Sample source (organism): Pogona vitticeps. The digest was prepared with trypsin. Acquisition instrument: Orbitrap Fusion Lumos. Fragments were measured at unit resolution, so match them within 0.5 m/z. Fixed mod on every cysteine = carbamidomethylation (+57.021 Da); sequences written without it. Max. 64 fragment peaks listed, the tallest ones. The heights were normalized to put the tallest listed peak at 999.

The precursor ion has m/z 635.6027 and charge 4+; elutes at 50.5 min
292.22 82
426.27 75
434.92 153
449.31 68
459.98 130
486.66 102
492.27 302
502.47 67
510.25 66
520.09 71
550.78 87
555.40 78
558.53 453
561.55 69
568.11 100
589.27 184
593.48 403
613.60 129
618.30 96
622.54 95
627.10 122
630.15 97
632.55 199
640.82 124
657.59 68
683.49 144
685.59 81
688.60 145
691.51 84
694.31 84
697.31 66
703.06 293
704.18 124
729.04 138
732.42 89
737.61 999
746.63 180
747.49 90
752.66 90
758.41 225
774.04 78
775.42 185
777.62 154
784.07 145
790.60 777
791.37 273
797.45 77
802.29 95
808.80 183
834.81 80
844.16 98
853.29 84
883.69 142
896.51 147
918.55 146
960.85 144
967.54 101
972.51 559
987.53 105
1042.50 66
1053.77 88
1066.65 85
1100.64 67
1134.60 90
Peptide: GLPSLQEKNVPIYKPQTLETQR
Estimated probability: 0.99
Alternatives: n/a
Modifications: none | Formula: C113H187N31O35 | Calculated monoisotopic mass: 2538.3806 Da | Error: +0.4 ppm | Intensity explained: 36% | Backbone bonds with an ion: 8 of 21 | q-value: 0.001 | From protein: Choline dehydrogenase (CHDH, A0ABM5FK18) | Taxon: Pogona vitticeps | Neutral mass: 2538.382 Da | Residues whose order the peaks leave open: G1-L2, S4-K8, P11-Y13, P15-T20, Q21-R22
Assignments: 492.27 -> y12^3; 550.78 -> y9^2; 697.31 -> a7; 737.61 -> y12^2; 746.63 -> b20^3; 758.41 -> y19^3; 790.60 -> y20^3; 844.16 -> y14^2; 853.29 -> b8; 967.54 -> b9; 972.51 -> y8; 1066.65 -> b10; 1100.64 -> y9